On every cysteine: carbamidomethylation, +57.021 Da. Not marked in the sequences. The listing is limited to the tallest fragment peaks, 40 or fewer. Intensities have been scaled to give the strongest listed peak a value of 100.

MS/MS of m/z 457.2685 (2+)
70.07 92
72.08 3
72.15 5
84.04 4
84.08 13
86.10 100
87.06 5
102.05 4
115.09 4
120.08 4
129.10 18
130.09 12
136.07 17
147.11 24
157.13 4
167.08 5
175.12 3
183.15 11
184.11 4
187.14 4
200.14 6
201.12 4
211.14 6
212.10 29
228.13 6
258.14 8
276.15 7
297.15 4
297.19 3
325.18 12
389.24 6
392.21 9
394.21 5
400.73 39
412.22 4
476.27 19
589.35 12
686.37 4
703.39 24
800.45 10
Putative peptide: LPNISLEK
Probability: 99%
Theoretical neutral mass: 912.5280 Da | Backbone bonds with an ion: 7 of 7 | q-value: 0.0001 | Protein's organism: Nitrospira moscoviensis | Observed mass: 912.522 Da
Ions assigned: 147.11 = y1, 276.15 = y2, 389.24 = y3, 476.27 = y4, 589.35 = y5, 703.39 = y6, 800.45 = y7, 400.73 = y7++, 211.14 = b2, 325.18 = b3, 129.10 = y1-H2O, 130.09 = y1-NH3, 258.14 = y2-H2O, 686.37 = y6-NH3, 392.21 = y7-NH3++, 183.15 = a2, 297.19 = a3, 184.11 = int(PN-CO), 200.14 = int(NI-CO), 201.12 = int(IS), 212.10 = int(PN), 228.13 = int(NI), 412.22 = int(PNIS), 70.07 = imm. P, 84.04 = imm. E-H2O, 84.08 = imm. K-NH3, 86.10 = imm. L/I, 87.06 = imm. N, 102.05 = imm. E

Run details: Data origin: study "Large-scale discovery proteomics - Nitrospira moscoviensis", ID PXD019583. Material from Nitrospira moscoviensis was analysed. The sample: run type: fraction series; strain: M-1; genome: NZ_CP011801.1; material: cells; medium: NOB mineral salts medium with nitrite; setting: membrane bioreactor, steady state; extract: soluble protein fraction, high pH reversed-phase fractionated; fraction: high pH fraction 4. The proteins were cleaved with trypsin. Instrument | Q Exactive.